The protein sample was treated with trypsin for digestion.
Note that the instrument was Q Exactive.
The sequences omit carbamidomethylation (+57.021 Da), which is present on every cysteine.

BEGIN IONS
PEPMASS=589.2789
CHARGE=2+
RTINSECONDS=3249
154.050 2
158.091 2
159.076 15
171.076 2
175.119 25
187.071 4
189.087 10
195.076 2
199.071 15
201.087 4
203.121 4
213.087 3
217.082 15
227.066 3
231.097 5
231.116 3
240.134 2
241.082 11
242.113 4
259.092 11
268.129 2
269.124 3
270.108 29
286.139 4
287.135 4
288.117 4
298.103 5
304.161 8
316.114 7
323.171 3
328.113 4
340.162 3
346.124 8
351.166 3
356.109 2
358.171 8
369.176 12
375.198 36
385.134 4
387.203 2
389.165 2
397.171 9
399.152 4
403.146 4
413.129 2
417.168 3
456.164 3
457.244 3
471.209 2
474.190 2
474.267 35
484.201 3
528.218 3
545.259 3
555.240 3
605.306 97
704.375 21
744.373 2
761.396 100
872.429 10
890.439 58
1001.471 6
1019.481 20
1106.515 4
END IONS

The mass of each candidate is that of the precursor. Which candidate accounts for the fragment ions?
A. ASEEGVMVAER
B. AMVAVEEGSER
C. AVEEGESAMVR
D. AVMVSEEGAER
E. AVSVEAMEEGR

Answer: A
Matching b and y ions: 12 for A, 3 for B, 2 for C, 5 for D and 2 for E.

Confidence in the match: 99%
Peak assignments:
158.09,y1-NH3
159.08,b2
175.12,y1
187.07,internal EG
189.09,internal SE-CO
199.07,internal SE-H2O
201.09,internal AE
203.12,internal VM-CO
217.08,internal SE
231.10,internal EE-CO
231.12,internal VM
241.08,internal EE-H2O
259.09,internal EE
268.13,internal EGV-H2O
270.11,b3-H2O
286.14,internal EGV
287.14,y2-NH3
288.12,b3
298.10,internal EEG-H2O
304.16,y2
316.11,internal EEG
328.11,internal SEE-H2O
346.12,internal SEE
358.17,y3-NH3
375.20,y3
387.20,internal GVMV
399.15,b4-H2O
403.15,internal SEEG
457.24,y4-NH3
474.27,y4
555.24,b6-H2O
605.31,y5
704.38,y6
744.37,y7-NH3
761.40,y7
872.43,y8-H2O
890.44,y8
1001.47,y9-H2O
1019.48,y9
1106.52,y10